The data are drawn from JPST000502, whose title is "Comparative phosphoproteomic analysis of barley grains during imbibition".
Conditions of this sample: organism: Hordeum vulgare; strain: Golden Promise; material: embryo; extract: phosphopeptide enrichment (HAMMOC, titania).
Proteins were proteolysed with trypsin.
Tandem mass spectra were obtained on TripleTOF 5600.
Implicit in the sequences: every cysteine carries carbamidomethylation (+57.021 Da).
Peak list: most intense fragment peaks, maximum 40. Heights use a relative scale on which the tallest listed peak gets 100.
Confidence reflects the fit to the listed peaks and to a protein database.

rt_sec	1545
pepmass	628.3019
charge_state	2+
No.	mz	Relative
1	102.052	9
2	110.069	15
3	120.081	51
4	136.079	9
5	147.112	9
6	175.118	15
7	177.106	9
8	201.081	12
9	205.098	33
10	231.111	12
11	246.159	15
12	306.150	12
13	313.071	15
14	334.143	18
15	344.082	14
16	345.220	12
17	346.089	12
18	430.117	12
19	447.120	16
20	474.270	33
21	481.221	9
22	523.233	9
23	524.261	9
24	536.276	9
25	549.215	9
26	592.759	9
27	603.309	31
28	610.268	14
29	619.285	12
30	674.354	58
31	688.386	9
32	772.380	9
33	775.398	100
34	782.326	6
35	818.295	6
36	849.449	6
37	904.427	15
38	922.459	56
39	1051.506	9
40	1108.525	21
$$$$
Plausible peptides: {"FGEFTAEEVAR": 0.99}
Modified residues: none
Intensity explained: 65%
Cleavages seen: 10 of 10
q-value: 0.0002
Observed mass: 1254.589 Da
What each peak is:
775.40,y7
674.35,y6
922.46,y8
120.08,F immonium
474.27,y4
205.10,b2
603.31,y5
1108.53,y10
334.14,b3
175.12,y1
246.16,y2
306.15,a3
345.22,y3
619.29,precursor-H2O²⁺
1051.51,y9
782.33,b7